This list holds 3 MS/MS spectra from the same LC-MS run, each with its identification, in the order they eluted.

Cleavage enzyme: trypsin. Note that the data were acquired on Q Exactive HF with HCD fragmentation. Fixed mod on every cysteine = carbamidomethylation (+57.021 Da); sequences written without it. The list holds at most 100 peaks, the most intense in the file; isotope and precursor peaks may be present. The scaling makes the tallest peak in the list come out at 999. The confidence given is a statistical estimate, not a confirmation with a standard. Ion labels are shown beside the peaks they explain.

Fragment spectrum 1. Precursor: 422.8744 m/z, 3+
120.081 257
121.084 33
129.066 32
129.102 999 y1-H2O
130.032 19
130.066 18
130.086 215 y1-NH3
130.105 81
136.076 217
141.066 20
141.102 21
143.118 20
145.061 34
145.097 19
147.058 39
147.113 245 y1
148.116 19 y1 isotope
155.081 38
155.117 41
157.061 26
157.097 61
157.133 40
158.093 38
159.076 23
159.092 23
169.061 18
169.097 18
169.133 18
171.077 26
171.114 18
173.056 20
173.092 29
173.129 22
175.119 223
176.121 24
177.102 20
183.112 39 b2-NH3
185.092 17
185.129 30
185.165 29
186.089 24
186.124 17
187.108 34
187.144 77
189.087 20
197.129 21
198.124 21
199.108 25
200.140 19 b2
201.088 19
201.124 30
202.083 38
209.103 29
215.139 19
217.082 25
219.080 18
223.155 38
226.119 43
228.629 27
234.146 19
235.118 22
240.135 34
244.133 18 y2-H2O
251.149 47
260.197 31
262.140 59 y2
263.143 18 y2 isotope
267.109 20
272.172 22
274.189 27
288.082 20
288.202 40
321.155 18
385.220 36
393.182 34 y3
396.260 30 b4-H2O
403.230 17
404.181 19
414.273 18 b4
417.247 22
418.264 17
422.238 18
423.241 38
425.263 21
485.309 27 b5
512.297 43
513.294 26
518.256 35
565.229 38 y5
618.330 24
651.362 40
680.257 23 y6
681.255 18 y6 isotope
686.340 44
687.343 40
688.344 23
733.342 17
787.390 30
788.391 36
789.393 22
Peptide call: KALTATDGDMDK via the M+1 peak (confidence 0.99)

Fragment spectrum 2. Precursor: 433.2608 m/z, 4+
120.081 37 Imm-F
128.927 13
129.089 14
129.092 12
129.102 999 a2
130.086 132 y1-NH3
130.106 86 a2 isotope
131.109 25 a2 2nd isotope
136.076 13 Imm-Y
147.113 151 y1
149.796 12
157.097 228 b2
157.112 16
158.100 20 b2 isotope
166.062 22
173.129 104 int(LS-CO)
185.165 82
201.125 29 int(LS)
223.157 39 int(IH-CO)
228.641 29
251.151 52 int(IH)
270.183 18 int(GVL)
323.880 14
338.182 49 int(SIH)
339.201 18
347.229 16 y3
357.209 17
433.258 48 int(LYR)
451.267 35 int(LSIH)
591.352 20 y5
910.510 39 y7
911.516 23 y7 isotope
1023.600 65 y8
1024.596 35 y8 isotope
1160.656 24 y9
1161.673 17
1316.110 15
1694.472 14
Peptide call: VGVLSIHLYRPFSIK via the M+1 peak (confidence 0.99)

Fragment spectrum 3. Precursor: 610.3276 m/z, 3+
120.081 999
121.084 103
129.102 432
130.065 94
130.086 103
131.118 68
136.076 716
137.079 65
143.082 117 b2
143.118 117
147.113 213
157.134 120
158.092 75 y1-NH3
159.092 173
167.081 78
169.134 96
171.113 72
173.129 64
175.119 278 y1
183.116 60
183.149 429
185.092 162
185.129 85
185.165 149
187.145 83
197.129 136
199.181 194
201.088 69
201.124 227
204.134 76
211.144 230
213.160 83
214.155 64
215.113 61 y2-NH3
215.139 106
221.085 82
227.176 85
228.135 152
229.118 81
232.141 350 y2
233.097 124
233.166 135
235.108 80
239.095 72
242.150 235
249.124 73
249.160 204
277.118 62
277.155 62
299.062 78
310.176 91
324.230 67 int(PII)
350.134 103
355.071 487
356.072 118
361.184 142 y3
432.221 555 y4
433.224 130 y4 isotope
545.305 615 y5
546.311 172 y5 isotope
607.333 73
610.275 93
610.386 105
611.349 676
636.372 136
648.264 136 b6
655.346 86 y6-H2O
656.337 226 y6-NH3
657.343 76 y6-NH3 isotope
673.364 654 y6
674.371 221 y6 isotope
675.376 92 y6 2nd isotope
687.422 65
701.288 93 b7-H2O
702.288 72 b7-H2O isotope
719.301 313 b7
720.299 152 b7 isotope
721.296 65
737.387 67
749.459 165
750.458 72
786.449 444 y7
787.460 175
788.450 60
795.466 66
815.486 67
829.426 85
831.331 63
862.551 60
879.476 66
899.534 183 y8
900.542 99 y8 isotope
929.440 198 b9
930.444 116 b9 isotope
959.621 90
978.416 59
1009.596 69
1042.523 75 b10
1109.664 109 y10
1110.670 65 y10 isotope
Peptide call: AAETM[+15.9949]QAPIIIQIAEGR via the M+1 peak (confidence 0.99)